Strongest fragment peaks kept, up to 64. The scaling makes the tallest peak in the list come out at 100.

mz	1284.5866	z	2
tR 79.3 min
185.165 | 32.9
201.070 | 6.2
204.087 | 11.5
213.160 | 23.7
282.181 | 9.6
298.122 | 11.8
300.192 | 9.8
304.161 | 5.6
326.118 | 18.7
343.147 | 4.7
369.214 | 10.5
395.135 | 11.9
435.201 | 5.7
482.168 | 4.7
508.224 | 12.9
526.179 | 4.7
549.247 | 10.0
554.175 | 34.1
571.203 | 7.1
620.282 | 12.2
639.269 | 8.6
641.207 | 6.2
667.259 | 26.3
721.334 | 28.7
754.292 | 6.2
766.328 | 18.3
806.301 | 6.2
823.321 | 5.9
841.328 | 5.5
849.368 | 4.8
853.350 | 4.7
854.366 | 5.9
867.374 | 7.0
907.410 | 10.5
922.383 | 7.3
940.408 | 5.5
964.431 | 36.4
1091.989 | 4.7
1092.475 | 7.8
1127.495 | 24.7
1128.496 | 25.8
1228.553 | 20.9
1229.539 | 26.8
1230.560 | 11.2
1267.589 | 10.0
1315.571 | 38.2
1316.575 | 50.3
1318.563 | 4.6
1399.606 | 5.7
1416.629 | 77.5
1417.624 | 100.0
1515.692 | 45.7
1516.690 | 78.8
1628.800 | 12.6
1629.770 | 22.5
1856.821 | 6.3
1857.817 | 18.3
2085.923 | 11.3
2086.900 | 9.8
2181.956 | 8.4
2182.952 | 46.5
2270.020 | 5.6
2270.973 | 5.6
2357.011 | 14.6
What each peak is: 304.161 y2 +ER, 435.201 y3 +M, 549.247 y4 +N, 620.282 y5 +A, 721.334 y6 +T, 907.410 y7 +W, 964.431 y8 +G, 1127.495 y9 +Y, 1228.553 y10 +T, 1315.571 y11 +S, 1416.629 y12 +T, 1515.692 y13 +V, 1628.800 y14 +I, 1856.821 y15 +C[+125.0477], 2181.956 y17 +PC[+125.0477], 213.160 b2 +LV, 300.192 b3 +S, 940.408 b7, 1399.606 y12-NH3, 282.181 b3-H2O, 369.214 b4-H2O, 922.383 b7-H2O, 185.165 a2, 508.224 internal TYGW, 554.175 internal PC[+125.0477]C[+125.0477], 641.207 internal SPC[+125.0477]C[+125.0477], 667.259 internal PC[+125.0477]C[+125.0477]I, 766.328 internal PC[+125.0477]C[+125.0477]IV, 867.374 internal PC[+125.0477]C[+125.0477]IVT, 1128.496 y9 13C, 1316.575 y11 13C, 1417.624 y12 13C, 1516.690 y13 13C
Peptide matches:
1) LVSSPC[+125.0477]C[+125.0477]IVTSTYGWTANMER: fairly confident, 90%
Source protein: Heat shock protein HSP 90-beta (HSP90AB1, P08238)

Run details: Biological source: Homo sapiens. Sample details: strain: HAP1; material: cells; dose: 5 µM; time: 4 hours; extract: diGly (ubiquitin remnant) peptide enrichment. Proteolysis was carried out with trypsin. Instrument: Q Exactive Plus (fragmentation by HCD).